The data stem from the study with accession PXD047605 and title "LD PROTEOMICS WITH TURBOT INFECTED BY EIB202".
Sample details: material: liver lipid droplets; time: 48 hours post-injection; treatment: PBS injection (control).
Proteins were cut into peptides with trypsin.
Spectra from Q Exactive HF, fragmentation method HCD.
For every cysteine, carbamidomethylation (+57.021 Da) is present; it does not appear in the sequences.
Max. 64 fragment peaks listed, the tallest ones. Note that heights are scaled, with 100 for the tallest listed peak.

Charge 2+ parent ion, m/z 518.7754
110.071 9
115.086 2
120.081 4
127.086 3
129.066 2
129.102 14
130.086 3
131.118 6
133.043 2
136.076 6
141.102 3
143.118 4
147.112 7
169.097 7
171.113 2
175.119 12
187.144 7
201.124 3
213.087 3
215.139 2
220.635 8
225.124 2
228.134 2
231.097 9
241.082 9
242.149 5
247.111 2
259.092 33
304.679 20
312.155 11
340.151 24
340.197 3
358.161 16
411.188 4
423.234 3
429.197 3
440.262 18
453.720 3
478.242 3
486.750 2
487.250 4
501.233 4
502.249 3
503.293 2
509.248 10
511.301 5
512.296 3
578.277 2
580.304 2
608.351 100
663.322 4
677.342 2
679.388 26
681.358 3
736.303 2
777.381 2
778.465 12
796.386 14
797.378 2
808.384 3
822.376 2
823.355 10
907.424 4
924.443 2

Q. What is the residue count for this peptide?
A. Its length is 10 residues.

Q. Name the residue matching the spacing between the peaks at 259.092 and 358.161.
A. The interval measures 99.069 and matches valine (V), residue mass 99.068.

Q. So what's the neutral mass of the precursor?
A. First m/z − 1.00728, then × 2: 1035.536 Da.

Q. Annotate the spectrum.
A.
- y1 +R, 175.119
- y4 +PPA, 440.262
- y5 +A, 511.301
- y6 +P, 608.351
- y6++, 304.679
- y7 +A, 679.388
- y7++, 340.197
- b2 +EE, 259.092
- b3 +V, 358.161
- b4 +A, 429.197
- y4-NH3, 423.234
- b2-H2O, 241.082
- b3-H2O, 340.151
- b4-H2O, 411.188
- a2, 231.097
- int. AP-CO, 141.102
- int. VA-CO, 143.118
- int. AP, 169.097
- int. VA, 171.113

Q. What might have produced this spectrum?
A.
1. EEVAPAPPAR (very high)

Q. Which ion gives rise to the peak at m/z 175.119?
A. m/z 175.119 corresponds to y1, i.e. the last residue (R), charge 1+.

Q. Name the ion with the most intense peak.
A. Peak at m/z 608.351, assigned y6: the last 6 residues (PAPPAR), charge 1+.